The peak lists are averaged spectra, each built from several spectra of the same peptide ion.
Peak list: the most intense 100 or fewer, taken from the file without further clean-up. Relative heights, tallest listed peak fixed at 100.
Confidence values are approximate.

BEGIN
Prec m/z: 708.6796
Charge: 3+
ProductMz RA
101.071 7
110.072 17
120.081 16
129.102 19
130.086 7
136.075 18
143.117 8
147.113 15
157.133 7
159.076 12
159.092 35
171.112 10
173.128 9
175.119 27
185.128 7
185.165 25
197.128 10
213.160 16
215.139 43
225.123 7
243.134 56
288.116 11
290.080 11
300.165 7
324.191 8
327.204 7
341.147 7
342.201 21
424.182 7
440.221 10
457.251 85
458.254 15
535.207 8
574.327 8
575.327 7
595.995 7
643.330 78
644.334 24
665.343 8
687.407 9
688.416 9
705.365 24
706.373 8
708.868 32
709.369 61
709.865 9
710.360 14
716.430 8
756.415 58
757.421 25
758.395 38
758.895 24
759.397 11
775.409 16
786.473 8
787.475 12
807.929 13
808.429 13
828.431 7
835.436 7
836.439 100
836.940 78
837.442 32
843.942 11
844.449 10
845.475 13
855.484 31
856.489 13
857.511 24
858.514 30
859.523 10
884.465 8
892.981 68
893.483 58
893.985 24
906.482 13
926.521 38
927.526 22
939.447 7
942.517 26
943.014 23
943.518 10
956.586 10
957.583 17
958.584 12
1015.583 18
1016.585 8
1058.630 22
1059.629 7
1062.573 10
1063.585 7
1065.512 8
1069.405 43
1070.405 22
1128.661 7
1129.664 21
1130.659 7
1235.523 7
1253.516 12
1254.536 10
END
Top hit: VISTQDTDVTPFDPGAFASR
Conf.: 90%
Mods: none | Share of listed intensity explained: 6% | Bonds covered: 3 of 19 | Source protein: Putative xanthine dehydrogenase molybdenum-binding subunit XdhA (xdhA, Q46799) | Position in protein: 499-518 | Order taken from the database: V1-I2, S3-D13, P14-S19
Peak labels: 175.119 is y1 +R, 705.365 is y7, 213.160 is b2 +VI, 185.165 is a2, 101.071 is imm(Q), 120.081 is imm(F), 706.373 is y7 M+1

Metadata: This sample is of Escherichia coli origin. Method used for fragmentation: HCD.